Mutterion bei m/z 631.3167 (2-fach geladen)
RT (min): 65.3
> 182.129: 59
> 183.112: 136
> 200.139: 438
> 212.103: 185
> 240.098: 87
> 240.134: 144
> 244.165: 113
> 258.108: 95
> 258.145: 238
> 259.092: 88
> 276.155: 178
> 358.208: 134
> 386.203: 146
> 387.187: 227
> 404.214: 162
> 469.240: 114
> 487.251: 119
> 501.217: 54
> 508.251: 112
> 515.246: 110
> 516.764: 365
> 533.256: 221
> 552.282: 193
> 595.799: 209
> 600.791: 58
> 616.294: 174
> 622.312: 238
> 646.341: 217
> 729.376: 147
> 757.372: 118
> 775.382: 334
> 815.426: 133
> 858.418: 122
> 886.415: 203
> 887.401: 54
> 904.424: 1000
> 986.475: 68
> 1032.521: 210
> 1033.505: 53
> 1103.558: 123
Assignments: 200.139 is int AK; 212.103 is b3-H2O; 240.098 is int EQ-H2O; 258.108 is int EQ; 258.145 is y2-H2O; 259.092 is int EE; 276.155 is y2; 358.208 is b4; 386.203 is y3-H2O; 387.187 is y3-NH3; 404.214 is y3; 469.240 is b5-H2O; 487.251 is b5; 501.217 is int EEIE; 508.251 is y8-NH3++; 515.246 is y4-H2O; 516.764 is y8++; 533.256 is y4; 552.282 is y9++; 595.799 is y10++; 616.294 is b6; 622.312 is prec-H2O++; 646.341 is y5; 729.376 is b7; 757.372 is y6-H2O; 775.382 is y6; 858.418 is b8; 886.415 is y7-H2O; 887.401 is y7-NH3; 904.424 is y7; 986.475 is b9; 1032.521 is y8; 1103.558 is y9
Candidate peptides: {"ASAKEEIEQEK": "99%"}
Mods: none | Formula: C52H88N14O22 | Monoisotopic mass: 1260.6198 Da | Precursor mass error: -0.7 ppm | Share of listed intensity explained: 90% | Cleavages seen: 9 of 10 | Protein: ATP synthase subunit b (atpF, Q8KGE9) | Organism: Chlorobaculum tepidum | Precursor neutral mass: 1260.619 Da | Stretches of unproven order: E10-K11

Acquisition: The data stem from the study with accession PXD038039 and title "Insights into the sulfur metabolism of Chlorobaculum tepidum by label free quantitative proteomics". The biological source of the sample is Chlorobaculum tepidum TLS. Conditions of this sample: material: whole cell lysate; time: 20 hours post incubation. Protein cleavage by trypsin. Acquired with HCD fragmentation.